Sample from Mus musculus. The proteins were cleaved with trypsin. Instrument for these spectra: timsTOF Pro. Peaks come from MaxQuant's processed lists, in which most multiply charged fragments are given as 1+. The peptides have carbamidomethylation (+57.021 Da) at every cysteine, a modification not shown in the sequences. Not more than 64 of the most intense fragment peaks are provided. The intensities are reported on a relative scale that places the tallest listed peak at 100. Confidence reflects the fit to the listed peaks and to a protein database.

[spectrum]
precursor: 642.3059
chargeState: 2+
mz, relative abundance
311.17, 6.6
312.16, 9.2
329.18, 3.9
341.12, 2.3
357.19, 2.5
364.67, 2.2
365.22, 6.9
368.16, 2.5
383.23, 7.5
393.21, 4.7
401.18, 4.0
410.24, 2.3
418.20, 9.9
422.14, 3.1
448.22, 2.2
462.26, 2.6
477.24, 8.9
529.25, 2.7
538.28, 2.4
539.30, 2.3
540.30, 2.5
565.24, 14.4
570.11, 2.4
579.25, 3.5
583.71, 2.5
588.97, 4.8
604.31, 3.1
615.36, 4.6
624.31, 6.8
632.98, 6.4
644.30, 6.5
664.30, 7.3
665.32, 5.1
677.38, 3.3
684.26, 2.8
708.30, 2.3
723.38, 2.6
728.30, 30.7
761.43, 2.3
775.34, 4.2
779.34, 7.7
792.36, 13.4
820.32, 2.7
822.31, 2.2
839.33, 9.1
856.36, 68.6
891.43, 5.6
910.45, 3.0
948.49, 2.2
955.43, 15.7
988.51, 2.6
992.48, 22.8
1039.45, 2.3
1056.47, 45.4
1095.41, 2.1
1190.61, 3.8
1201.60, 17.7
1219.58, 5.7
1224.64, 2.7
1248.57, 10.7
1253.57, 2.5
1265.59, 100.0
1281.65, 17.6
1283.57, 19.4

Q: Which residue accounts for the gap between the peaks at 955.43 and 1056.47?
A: Here the gap is 101.04, a match for threonine (T) with its residue mass of 101.05.

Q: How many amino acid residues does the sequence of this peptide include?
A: Number of residues: 10.

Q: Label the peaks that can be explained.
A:
856.36	y6
1056.47	y8
728.30	y5
992.48	y8-CH4SO
955.43	y7
565.24	y4
792.36	y6-CH4SO
418.20	y3
312.16	b3-NH3
839.33	y6-NH3
664.30	y5-CH4SO
311.17	b3-H2O
891.43	y7-CH4SO
401.18	y3-NH3
329.18	b3
1039.45	y8-NH3
410.24	b4-H2O

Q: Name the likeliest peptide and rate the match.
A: QVTVQYM[Oxidation]QDR
Chance of being right: 99%